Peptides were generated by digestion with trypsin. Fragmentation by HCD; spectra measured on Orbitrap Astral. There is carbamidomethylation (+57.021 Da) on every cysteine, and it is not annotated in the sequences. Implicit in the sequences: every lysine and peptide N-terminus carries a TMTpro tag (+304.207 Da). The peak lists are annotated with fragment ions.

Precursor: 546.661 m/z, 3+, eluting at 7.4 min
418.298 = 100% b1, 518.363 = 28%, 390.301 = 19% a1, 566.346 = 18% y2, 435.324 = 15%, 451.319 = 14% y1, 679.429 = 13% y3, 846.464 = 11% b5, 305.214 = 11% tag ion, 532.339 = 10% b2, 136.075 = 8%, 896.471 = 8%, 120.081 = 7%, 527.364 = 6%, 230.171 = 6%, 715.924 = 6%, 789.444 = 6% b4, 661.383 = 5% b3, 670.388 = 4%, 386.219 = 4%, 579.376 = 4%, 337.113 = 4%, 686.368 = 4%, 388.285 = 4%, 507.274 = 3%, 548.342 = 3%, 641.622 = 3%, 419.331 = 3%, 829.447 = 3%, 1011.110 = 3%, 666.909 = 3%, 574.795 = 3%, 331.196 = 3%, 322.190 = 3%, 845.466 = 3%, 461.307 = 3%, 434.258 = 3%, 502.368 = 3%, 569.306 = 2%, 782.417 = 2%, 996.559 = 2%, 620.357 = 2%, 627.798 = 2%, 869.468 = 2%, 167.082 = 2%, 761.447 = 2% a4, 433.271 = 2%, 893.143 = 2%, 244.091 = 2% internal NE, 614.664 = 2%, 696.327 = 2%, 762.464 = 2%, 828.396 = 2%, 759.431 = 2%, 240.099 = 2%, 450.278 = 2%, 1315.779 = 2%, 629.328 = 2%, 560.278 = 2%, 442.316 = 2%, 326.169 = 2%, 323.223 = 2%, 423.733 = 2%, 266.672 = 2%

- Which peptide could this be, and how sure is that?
  LNEQGLLDK [secure]

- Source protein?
  Glutamate receptor 2 (GRIA2, P42262), residues 774 to 782 (other genes whose proteins hold it: 2).

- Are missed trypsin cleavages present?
  Missed sites: 0.